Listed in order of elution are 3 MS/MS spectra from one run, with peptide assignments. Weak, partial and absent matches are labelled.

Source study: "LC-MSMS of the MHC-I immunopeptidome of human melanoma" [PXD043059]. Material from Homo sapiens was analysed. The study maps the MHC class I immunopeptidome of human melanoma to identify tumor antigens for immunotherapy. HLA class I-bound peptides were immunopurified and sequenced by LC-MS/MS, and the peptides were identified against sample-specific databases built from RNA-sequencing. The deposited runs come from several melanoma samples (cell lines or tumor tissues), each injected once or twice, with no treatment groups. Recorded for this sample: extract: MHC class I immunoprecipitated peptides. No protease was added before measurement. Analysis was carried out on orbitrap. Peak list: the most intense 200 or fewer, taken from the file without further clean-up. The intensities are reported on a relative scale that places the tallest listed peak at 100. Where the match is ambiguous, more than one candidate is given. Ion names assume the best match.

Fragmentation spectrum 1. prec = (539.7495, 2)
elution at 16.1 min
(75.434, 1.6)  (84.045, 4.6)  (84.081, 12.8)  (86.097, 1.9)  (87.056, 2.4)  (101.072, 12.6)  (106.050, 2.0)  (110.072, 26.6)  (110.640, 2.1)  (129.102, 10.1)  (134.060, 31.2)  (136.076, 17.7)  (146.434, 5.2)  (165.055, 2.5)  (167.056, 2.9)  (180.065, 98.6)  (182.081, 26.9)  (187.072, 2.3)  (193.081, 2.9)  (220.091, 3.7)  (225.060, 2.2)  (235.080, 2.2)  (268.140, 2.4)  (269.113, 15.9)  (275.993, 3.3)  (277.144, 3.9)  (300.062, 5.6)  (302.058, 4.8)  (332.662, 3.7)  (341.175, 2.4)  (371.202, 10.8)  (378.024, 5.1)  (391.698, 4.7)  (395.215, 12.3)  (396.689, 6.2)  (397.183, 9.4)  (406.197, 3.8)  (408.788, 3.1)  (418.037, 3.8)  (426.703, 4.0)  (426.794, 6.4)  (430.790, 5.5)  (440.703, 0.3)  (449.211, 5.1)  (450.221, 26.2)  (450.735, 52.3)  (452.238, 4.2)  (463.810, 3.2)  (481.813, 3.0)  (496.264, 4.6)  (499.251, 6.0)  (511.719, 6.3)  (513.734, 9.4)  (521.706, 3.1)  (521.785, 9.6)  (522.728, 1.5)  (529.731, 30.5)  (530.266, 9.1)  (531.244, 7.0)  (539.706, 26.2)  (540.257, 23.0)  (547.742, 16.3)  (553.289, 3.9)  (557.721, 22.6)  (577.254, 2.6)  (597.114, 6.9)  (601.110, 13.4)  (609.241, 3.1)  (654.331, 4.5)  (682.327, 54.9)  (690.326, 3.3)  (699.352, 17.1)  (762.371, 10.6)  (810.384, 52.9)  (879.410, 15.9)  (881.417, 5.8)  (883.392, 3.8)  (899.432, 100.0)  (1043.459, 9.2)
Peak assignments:
84.05	Imm-E-H2O
101.07	Imm-Q
110.07	Imm-H
136.08	Imm-Y
182.08	y1
268.14	b5-H2O^2
269.11	y2
277.14	b5^2
332.66	b6-H2O^2
395.22	b3
396.69	b7-H2O^2
397.18	b7-NH3^2
440.70	b8-NH3^2
449.21	b8^2
496.26	b4
531.24	p-NH3^2
553.29	b5
654.33	a6
682.33	b6
810.38	b7
879.41	b8-H2O
ID: RTHTGEQSY - 95%
Modified residues: none | Chemical formula: C44H67N15O17 | Calculated mass: 1077.4839 Da

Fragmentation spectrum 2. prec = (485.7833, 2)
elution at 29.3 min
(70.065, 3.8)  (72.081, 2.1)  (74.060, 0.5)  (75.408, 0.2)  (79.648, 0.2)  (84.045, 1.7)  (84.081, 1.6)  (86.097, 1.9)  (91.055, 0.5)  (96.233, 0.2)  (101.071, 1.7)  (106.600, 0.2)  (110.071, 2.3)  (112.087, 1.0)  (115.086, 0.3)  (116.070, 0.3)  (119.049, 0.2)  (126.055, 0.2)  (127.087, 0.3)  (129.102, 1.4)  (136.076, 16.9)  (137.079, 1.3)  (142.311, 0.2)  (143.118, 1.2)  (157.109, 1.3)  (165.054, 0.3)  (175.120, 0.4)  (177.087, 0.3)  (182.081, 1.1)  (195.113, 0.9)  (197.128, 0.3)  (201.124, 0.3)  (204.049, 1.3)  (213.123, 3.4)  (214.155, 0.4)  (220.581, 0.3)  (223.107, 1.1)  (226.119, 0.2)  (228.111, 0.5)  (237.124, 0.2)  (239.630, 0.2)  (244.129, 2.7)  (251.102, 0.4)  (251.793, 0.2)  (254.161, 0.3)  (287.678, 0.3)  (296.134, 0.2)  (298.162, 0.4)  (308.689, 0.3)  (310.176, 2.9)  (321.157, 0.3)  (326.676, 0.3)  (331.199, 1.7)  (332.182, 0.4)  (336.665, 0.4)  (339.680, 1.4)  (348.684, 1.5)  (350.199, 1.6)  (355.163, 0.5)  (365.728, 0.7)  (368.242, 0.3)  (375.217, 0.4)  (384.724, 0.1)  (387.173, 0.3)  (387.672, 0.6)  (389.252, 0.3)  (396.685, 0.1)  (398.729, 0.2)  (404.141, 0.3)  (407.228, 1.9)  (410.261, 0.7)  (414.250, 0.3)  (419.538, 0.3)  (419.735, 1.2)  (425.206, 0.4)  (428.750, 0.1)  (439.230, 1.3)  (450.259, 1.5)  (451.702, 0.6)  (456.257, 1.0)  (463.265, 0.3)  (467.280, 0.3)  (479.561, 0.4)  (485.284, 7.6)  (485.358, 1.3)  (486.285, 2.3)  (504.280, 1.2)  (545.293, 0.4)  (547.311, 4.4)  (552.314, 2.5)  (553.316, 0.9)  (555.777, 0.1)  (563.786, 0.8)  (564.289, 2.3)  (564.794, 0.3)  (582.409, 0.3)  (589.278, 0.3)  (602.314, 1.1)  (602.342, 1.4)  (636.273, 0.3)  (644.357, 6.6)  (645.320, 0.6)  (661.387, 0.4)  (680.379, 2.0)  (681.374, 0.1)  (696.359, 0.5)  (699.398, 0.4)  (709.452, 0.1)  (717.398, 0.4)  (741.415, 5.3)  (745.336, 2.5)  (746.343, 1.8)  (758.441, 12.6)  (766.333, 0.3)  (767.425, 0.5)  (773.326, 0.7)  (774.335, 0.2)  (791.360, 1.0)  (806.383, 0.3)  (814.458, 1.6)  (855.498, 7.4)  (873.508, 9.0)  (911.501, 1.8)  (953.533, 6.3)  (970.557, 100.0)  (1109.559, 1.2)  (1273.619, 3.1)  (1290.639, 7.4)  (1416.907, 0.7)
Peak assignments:
70.07	Imm-P
112.09	Imm-R-NH3
116.07	y1
195.11	y2-H2O
213.12	y2
254.16	b2
310.18	y3
331.20	b6^2
407.23	y4
410.26	b3
419.74	b8-NH3^2
450.26	b4-NH3
467.28	b4
504.28	y5
547.31	b5-NH3
602.34	internal PRGPPP
644.36	b6-NH3
661.39	b6
717.40	y7
741.42	b7-NH3
758.44	b7
814.46	y8
855.50	b8
970.56	p
ID: RPRGPPPPP - 70%; else RRGPPPPPP - 25%
Another sequence also explains some of the peaks.

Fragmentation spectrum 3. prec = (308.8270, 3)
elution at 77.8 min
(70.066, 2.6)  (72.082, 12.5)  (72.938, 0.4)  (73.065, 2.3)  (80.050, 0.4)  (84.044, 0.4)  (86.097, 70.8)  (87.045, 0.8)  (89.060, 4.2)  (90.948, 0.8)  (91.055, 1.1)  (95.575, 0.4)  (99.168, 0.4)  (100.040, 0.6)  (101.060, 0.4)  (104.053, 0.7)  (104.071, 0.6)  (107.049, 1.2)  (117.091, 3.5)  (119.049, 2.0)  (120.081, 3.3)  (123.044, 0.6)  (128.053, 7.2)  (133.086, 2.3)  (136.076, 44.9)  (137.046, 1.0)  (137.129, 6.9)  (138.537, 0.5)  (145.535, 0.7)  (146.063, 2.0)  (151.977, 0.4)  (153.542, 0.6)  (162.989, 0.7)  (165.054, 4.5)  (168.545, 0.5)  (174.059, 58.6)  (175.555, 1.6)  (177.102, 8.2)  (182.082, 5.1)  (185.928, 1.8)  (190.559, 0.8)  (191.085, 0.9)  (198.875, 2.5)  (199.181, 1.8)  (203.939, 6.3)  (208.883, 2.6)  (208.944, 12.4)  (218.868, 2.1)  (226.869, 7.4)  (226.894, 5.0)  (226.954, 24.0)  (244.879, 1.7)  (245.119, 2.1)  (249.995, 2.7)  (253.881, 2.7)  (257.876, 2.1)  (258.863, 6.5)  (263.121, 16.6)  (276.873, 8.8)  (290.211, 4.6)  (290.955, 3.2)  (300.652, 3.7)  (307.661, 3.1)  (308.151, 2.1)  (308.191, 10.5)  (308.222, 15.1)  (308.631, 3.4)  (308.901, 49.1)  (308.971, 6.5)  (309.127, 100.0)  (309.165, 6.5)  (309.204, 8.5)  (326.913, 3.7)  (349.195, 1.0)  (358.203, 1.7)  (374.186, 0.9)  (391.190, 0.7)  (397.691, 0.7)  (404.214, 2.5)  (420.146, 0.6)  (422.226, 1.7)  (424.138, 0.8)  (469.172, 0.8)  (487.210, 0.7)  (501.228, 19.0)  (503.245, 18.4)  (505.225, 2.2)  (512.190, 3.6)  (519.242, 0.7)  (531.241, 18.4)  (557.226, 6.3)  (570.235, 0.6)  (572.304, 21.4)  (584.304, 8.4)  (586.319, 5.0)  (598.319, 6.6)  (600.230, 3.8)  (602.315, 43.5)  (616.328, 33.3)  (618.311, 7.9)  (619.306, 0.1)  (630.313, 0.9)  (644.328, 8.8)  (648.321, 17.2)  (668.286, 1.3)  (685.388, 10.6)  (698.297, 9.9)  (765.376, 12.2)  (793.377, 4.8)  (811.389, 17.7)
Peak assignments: nothing assigned
ID: no reliable match